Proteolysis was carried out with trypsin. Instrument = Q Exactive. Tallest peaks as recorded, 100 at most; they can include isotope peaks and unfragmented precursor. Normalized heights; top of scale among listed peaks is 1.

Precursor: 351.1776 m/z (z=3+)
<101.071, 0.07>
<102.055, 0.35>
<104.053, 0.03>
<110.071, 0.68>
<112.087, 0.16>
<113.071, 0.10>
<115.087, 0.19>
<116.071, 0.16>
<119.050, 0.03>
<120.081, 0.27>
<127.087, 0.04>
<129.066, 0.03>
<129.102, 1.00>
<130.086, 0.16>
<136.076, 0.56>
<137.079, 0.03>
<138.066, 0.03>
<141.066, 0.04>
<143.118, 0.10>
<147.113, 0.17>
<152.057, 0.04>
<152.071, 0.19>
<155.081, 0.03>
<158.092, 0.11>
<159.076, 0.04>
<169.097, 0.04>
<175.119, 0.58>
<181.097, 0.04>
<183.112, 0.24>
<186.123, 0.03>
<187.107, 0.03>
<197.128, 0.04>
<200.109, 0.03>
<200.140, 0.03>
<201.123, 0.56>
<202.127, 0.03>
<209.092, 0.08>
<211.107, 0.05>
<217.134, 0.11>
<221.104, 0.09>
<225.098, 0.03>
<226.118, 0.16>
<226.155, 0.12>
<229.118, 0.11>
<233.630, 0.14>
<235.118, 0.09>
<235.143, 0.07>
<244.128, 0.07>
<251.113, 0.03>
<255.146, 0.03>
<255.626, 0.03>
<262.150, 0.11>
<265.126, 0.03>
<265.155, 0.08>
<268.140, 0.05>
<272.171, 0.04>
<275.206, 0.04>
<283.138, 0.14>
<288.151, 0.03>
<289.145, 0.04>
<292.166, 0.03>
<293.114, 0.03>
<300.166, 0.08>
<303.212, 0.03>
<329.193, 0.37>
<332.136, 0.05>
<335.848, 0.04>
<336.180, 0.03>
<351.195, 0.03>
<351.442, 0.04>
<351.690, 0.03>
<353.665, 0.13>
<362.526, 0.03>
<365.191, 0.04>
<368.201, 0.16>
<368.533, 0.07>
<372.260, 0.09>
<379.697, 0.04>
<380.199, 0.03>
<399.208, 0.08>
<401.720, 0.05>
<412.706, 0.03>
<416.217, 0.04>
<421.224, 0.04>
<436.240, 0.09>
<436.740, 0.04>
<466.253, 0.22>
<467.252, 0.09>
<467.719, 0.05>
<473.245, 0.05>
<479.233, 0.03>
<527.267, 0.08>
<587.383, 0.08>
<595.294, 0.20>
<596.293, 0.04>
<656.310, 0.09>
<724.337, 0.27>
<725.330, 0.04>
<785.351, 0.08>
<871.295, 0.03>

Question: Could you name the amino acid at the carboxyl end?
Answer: Arginine (R).

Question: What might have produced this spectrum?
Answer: VEVEEHGPR
ID confidence: 0.99

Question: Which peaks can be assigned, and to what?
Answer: imm. E = 102.055 | imm. H = 110.071 | imm. R-NH3 = 112.087 | y1-NH3 = 158.092 | y1 = 175.119 | a2 = 201.123 | a2 isotope = 202.127 | b2-H2O = 211.107 | b2 = 229.118 | y4 2+ = 233.630 | y2-NH3 = 255.146 | y2 = 272.171 | y5-H2O 2+ = 289.145 | y3 = 329.193 | y6-H2O 2+ = 353.665 | y4 = 466.253 | y4 isotope = 467.252 | y8-H2O 2+ = 467.719 | y5 = 595.294 | y5 isotope = 596.293 | y6 = 724.337

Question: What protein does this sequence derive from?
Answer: Ribosome production factor 2 homolog (NCU08595, Q7SCN3), residues 227 to 235.

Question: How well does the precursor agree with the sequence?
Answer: The theoretical m/z is 351.1771, which gives an error of +1.5 ppm.

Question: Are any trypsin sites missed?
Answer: Zero missed sites.